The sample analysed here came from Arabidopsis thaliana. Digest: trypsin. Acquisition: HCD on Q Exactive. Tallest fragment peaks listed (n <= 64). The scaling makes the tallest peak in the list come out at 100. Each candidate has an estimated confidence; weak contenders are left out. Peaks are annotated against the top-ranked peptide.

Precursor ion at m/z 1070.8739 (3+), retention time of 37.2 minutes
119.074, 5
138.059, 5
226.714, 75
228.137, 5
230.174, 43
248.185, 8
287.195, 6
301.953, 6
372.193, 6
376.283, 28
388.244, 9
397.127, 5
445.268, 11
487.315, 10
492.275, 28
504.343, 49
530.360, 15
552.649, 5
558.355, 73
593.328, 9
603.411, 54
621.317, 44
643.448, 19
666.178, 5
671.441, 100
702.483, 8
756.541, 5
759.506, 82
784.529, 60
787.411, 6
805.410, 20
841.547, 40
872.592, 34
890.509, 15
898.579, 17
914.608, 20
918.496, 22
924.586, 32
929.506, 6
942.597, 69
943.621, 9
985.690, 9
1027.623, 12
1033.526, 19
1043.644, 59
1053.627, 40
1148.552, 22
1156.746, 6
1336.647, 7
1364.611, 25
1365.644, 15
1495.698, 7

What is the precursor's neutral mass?
The neutral mass is 3209.600 Da, from (m/z − 1.00728) × 3.

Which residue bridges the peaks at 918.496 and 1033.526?
The spacing comes out at 115.030. That corresponds to aspartate (D), residue mass 115.027.

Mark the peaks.
whole tag = 230.174; int(SGNL) = 372.193; y1 = 376.283; y2-17 = 487.315; b2 = 492.275; y2 = 504.343; a3 = 593.328; y3 = 603.411; b3 = 621.317; y4 = 702.483; y5 = 759.506; b5 = 805.410; y6 = 872.592; a6 = 890.509; b6 = 918.496; y7 = 985.690; b7 = 1033.526; b8 = 1148.552; y9 = 1156.746

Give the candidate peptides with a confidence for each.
{"[TMT6plex]-FDEPSIDDSEMQNDDSGNLIGVVQK[TMT6plex]": "confident, 99%"}

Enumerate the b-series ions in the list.
b2, b3, b5, b6, b7 and b8.

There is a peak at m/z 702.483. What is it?
m/z 702.483 represents y4, namely the last 4 residues (VVQK), charge 1+.

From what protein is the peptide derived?
Protein VACUOLELESS1 (AXX17_At2g34860, A0A178VQK7), residues 221 to 245.

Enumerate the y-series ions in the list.
y1, y2, y3, y4, y5, y6, y7 and y9.